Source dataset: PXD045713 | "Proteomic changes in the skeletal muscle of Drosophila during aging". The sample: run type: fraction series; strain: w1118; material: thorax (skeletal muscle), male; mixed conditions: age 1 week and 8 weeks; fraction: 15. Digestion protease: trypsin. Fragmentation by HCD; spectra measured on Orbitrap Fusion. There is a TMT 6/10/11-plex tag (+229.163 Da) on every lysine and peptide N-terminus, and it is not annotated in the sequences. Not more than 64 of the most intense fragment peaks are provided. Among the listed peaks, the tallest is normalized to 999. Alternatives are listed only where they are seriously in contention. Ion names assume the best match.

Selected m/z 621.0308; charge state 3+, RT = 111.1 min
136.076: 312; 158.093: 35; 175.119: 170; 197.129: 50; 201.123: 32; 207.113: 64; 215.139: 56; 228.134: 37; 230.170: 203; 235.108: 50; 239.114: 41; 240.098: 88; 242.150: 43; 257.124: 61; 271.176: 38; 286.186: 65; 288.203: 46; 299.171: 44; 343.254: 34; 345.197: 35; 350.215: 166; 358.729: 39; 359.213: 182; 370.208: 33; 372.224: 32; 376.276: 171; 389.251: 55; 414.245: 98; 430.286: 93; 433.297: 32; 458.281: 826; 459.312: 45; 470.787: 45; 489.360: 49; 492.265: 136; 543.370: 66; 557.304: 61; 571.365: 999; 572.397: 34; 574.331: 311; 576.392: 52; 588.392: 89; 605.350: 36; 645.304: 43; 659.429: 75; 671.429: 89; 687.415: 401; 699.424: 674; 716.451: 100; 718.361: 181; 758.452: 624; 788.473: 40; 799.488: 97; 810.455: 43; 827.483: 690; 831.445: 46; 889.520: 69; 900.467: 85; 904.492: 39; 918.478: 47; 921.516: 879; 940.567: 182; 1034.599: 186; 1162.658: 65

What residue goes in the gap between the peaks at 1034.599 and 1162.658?
The spacing of 128.059 matches glutamine (Q), whose residue mass is 128.059.

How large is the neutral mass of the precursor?
1860.071 Da; that is (m/z − 1.00728) times 3.

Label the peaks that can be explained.
136.08 → Imm-Y
158.09 → y1-NH3
175.12 → y1
197.13 → internal TL-H2O
207.11 → internal YA-CO
215.14 → internal TL
228.13 → internal LN
230.17 → cleaved tag
235.11 → internal YA
242.15 → internal IQ
257.12 → internal QQ
271.18 → y2-NH3
288.20 → y2
299.17 → internal ALN
359.21 → b1
370.21 → internal IQQ
372.22 → y3-NH3
389.25 → y3
430.29 → a2
458.28 → b2
543.37 → a3
557.30 → y5-NH3
571.37 → b3
574.33 → y5
671.43 → a4
687.42 → y6
699.42 → b4
758.45 → y7
799.49 → a5
810.46 → b5-NH3
827.48 → b5
904.49 → y8-NH3
921.52 → y8
940.57 → b6
1034.60 → y9
1162.66 → y10

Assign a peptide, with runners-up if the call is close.
EVIQQLYALNATLR (prob. 99%)